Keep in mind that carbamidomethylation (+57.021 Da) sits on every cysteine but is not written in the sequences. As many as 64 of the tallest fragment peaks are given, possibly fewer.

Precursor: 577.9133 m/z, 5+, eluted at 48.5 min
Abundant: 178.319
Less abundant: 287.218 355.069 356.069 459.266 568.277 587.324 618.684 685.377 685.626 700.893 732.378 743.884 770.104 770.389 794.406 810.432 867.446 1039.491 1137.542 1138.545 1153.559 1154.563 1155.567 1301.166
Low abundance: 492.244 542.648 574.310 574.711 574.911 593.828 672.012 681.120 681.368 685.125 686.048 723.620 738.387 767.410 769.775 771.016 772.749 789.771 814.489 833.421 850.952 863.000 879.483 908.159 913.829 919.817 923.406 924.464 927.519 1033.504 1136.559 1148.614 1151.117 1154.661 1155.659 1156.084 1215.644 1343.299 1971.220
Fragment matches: 492.244 [y5] | 772.749 [y23+++] | 732.378 [z8] | 833.421 [z9 +T] | 1033.504 [z11 +AE] | 743.884 [z15++] | 794.406 [z16++ +T] | 850.952 [z17++ +L] | 767.410 [z23+++] | 867.446 [z26+++ +DGQ] | 287.218 [c2 +LR] | 459.266 [c4 +DG] | 587.324 [c5 +Q] | 814.489 [c7 +KV] | 593.828 [c11++] | 700.893 [c13++ +LT] | 542.648 [c15+++ +KP] | 863.000 [c16++ +V] | 927.519 [c17++ +E] | 618.684 [c17+++] | 685.377 [c19+++ +AE] | 879.483 [c26+++] | 681.368 [b6-NH3] | 574.310 [parent-H2O^5]
Possible peptides:
  LRDGQKVESGVLTKPVEAETKGAGPATF (99%)
Mods: none | Formula: C126H209N35O42 | Calculated monoisotopic mass: 2884.5294 Da | Precursor error: +0.2 ppm | Cleavages seen: 14 of 27 | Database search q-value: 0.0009 | Order taken from the database: L1-R2, D3-G4, K6-V7, E8-V11, K14-P15, A18-E19, K21-A23, G24-A26, T27-F28

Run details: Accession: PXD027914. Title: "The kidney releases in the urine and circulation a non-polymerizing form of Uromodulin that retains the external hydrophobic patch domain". The sample was prepared from Homo sapiens. Recorded for this sample: method: Orbitrap Fusion Lumos, chymotrypsin digest, EThcD. Digestion enzyme: chymotrypsin. Fragmentation: EThcD.